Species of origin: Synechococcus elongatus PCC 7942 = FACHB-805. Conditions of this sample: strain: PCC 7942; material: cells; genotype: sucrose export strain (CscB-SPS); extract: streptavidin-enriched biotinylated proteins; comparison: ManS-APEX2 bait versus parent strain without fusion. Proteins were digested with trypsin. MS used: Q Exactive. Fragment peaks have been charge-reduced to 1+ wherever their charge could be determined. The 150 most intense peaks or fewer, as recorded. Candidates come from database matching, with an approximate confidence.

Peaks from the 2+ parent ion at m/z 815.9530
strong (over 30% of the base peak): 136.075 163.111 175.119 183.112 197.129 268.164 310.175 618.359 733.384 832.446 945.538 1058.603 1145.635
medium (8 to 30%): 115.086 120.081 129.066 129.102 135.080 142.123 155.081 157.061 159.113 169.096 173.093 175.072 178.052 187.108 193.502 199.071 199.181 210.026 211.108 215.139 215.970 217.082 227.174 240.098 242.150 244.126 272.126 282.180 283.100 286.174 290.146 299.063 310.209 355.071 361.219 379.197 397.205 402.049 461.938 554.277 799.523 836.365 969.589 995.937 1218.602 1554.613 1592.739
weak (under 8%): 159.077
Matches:
1) LTAAESLLVN[+0.9840]GSISVR 99%
Calculated mass: 1629.8938 Da | Precursor error: -1.4 ppm | Matched intensity: 36% | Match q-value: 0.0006
Explained peaks:
| m/z | ion |
|---|---|
| 175.12 | y1 |
| 197.13 | b2-H2O |
| 215.14 | b2 |
| 268.16 | b3-H2O |
| 286.17 | b3 |
| 361.22 | y3 |
| 618.36 | y6 |
| 733.38 | y7 |
| 832.45 | y8 |
| 945.54 | y9 |
| 1058.60 | y10 |
| 1145.64 | y11 |